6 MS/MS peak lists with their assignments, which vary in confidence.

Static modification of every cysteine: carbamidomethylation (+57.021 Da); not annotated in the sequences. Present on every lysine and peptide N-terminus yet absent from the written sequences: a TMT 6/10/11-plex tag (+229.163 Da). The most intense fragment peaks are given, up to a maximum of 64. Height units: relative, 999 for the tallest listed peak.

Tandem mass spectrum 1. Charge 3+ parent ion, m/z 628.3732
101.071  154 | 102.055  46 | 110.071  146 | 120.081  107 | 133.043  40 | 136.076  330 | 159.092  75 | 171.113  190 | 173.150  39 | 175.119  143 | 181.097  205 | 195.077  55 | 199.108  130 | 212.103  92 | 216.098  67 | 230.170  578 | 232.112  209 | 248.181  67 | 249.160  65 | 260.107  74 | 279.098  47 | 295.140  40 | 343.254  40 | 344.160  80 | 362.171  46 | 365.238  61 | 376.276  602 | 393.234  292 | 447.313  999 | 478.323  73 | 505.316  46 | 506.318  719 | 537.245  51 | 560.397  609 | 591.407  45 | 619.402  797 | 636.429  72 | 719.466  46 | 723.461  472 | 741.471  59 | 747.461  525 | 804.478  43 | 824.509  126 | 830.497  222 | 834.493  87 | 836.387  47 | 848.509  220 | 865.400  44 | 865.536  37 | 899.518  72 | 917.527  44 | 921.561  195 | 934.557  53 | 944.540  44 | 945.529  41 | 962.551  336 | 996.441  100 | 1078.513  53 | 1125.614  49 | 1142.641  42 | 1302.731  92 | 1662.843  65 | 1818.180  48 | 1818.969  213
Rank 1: YLLQTNPTYLAK (99%)
Assigned peaks:
ion	m/z
y(1)	376.276
y(2)	447.313
y(3)	560.397
y(4)	723.461
y(5)	824.509
y(6)	921.561
b(1)	393.234
b(2)	506.318
b(3)	619.402
b(4)	747.461
b(5)	848.509
b(6)	962.551
b(5)-H2O	830.497
b(6)-H2O	944.540
b(6)-NH3	945.529
b(8)-H2O	1142.641
a(1)	365.238
a(2)	478.323
a(3)	591.407
a(4)	719.466
a(6)	934.557
internal PT-CO	171.113
internal PT-H2O	181.097
internal PT	199.108
internal NP	212.103
internal TN	216.098
internal PTY-H2O	344.160
internal PTY	362.171
Imm-Q	101.071
Imm-Y	136.076
whole tag	230.170

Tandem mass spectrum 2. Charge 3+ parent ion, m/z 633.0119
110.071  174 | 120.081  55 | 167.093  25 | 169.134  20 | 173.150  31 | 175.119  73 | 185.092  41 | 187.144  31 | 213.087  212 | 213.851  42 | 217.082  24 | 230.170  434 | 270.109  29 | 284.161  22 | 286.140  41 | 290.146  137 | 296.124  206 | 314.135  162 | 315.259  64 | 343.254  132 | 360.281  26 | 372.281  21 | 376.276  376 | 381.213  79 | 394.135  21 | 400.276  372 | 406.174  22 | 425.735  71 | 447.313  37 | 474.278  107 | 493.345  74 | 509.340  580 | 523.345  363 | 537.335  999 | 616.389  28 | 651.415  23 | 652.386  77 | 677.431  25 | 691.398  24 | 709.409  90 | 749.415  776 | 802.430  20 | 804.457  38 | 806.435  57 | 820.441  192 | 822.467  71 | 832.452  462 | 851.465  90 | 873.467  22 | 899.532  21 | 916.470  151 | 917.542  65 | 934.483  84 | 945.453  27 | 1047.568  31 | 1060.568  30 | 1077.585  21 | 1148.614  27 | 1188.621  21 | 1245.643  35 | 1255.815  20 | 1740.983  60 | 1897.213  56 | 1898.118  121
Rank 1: LGHPDTLNQ[Ammonia-loss]GEFK (70%); else something unlisted (30%)
Assigned peaks:
ion	m/z
y(1)	376.276
y(2)	523.345
y(3)	652.386
y(4)	709.409
y(5)	820.441
y(6)	934.483
y(7)	1047.568
y(8)	1148.614
b(1)	343.254
b(2)	400.276
b(3)	537.335
b(5)	749.415
b(6)(2+)	425.735
b(8)	1077.585
b(9)	1188.621
b(10)	1245.643
y(4)-H2O	691.398
y(5)-H2O	802.430
y(6)-H2O	916.470
b(6)-H2O	832.452
b(8)-NH3	1060.568
a(1)	315.259
a(2)	372.281
a(3)	509.340
internal PD-CO	185.092
internal PD	213.087
internal DT	217.082
internal PDT-H2O	296.124
internal PDT	314.135
Imm-H	110.071
Imm-F	120.081
whole tag	230.170

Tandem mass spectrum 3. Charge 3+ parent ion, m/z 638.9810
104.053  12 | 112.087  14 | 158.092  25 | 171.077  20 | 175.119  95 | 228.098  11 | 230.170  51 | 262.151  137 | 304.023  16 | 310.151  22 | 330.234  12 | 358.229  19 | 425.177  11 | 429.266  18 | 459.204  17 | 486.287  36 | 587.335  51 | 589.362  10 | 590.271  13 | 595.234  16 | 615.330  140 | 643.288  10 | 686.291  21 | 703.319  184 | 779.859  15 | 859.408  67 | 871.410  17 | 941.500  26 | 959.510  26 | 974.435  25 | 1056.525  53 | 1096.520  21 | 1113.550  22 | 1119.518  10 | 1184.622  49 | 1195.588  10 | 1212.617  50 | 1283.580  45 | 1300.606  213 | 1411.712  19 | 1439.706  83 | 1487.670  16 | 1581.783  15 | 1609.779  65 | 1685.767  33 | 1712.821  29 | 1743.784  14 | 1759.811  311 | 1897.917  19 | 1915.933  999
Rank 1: GAAGEP[Oxidation]GRDGVP[Oxidation]GGP[Oxidation]GMR (65%); else GAAGEP[Oxidation]GRDGVP[Oxidation]GGPGM[Oxidation]R (5%); else something unlisted (30%)
Assigned peaks, assuming the first:
ion	m/z
y(1)	175.119
y(6)	590.271
y(7)	703.319
y(9)	859.408
y(10)	974.435
y(13)	1300.606
b(2)	358.229
b(3)	429.266
b(4)	486.287
b(5)	615.330
b(8)	941.500
b(9)	1056.525
b(10)	1113.550
b(11)	1212.617
b(14)	1439.706
b(16)	1609.779
y(1)-NH3	158.092
y(4)-NH3	459.204
y(7)-NH3	686.291
y(13)-NH3	1283.580
b(10)-NH3	1096.520
b(11)-NH3	1195.588
a(2)	330.234
a(5)	587.335
a(11)	1184.622
a(14)	1411.712
a(16)	1581.783
internal P[Oxidation]GG	228.098
Imm-M	104.053
Imm-R-NH3	112.087
whole tag	230.170

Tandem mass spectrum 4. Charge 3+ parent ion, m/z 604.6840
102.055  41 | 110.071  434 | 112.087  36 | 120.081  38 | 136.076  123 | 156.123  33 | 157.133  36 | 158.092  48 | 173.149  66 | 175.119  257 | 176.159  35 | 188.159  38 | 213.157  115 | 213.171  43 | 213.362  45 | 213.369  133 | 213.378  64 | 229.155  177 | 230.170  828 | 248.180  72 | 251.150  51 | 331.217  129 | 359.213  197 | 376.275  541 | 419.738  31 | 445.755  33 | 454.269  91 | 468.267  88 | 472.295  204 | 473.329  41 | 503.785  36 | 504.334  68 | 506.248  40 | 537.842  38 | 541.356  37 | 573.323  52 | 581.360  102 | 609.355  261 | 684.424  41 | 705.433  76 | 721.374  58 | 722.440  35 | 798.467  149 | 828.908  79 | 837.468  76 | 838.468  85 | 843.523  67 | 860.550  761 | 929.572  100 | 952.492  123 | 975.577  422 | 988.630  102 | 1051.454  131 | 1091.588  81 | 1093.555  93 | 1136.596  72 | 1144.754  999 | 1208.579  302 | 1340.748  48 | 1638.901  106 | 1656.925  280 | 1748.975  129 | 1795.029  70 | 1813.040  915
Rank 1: ELHLDN[Deamidated]NKLTR (99%)
Assigned peaks:
ion	m/z
y(1)	175.119
y(5)	860.550
y(6)	975.577
y(9)	1340.748
b(1)	359.213
b(2)	472.295
b(3)	609.355
b(4)	722.440
b(5)	837.468
b(6)	952.492
y(1)-NH3	158.092
y(5)-NH3	843.523
a(1)	331.217
a(3)	581.360
Imm-E	102.055
Imm-H	110.071
Imm-R-NH3	112.087
whole tag	230.170

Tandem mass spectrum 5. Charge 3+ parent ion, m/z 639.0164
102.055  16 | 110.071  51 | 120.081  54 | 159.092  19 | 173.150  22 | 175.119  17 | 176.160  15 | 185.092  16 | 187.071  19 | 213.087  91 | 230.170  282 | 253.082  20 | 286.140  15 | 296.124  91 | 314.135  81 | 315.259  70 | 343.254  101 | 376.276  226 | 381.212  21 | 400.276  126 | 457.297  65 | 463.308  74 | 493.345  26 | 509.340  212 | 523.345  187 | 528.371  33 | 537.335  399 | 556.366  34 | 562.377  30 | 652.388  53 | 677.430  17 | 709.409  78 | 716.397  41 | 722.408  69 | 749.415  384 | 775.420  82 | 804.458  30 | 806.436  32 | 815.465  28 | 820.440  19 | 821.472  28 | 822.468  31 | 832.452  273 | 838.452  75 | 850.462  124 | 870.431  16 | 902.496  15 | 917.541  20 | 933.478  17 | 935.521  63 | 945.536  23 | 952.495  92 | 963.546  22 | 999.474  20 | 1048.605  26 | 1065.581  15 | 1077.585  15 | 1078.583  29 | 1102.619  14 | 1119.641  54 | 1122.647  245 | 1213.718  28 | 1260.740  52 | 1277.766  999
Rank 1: LGHPDTLNQ[Deamidated]GEFK (90%); else LGHPDTLN[Deamidated]QGEFK (5%)
Assigned peaks, assuming the first:
ion	m/z
y(1)	376.276
y(2)	523.345
y(3)	652.388
y(4)	709.409
y(5)	838.452
y(6)	952.495
y(7)	1065.581
b(1)	343.254
b(2)	400.276
b(3)	537.335
b(5)	749.415
b(6)	850.462
b(7)	963.546
b(8)	1077.585
y(5)-H2O	820.440
b(6)-H2O	832.452
b(7)-H2O	945.536
a(1)	315.259
a(3)	509.340
a(6)	822.468
internal PD-CO	185.092
internal Q[Deamidated]G	187.071
internal PD	213.087
internal PDT-H2O	296.124
internal PDT	314.135
Imm-E	102.055
Imm-H	110.071
Imm-F	120.081
whole tag	230.170

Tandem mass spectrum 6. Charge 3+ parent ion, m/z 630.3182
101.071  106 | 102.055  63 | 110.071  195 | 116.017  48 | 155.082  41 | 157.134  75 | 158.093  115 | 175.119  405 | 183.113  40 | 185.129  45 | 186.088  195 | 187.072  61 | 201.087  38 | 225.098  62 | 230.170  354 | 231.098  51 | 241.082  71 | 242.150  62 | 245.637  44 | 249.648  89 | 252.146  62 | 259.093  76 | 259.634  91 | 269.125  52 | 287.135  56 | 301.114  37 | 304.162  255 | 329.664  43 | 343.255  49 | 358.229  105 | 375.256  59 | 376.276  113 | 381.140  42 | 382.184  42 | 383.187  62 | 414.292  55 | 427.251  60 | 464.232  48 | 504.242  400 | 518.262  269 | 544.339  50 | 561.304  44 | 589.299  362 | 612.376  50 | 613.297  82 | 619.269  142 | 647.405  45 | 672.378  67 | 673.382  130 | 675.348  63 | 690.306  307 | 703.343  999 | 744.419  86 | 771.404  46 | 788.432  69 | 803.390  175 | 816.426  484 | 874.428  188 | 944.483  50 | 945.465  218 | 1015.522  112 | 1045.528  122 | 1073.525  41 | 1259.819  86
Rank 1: QCANLQAAIADAEQ[Deamidated]R (99%)
Assigned peaks:
ion	m/z
y(1)	175.119
y(2)	304.162
y(4)	504.242
y(5)	619.269
y(6)	690.306
y(7)	803.390
y(8)	874.428
y(9)	945.465
y(10)	1073.525
b(1)	358.229
b(2)	518.262
b(3)	589.299
b(4)	703.343
b(5)	816.426
b(6)	944.483
b(7)	1015.522
y(1)-NH3	158.093
y(2)-NH3	287.135
y(9)-H2O(2+)	464.232
a(3)	561.304
a(4)	675.348
a(5)	788.432
internal AI-CO	157.134
internal AI	185.129
internal AN	186.088
internal AD	187.072
internal AE	201.087
internal EQ[Deamidated]-CO	231.098
internal EQ[Deamidated]-H2O	241.082
internal LQ	242.150
internal EQ[Deamidated]	259.093
Imm-Q	101.071
Imm-E	102.055
whole tag	230.170

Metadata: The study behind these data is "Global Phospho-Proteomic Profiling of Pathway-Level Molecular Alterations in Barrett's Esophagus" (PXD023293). The sample was sourced from Homo sapiens. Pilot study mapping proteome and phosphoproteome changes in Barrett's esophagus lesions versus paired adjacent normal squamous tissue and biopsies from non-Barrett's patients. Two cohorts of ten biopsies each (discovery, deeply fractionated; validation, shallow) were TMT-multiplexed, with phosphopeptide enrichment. Cleaved with trypsin. Instrument of acquisition: Q Exactive HF-X. Fragment peaks have been charge-reduced to 1+ wherever their charge could be determined.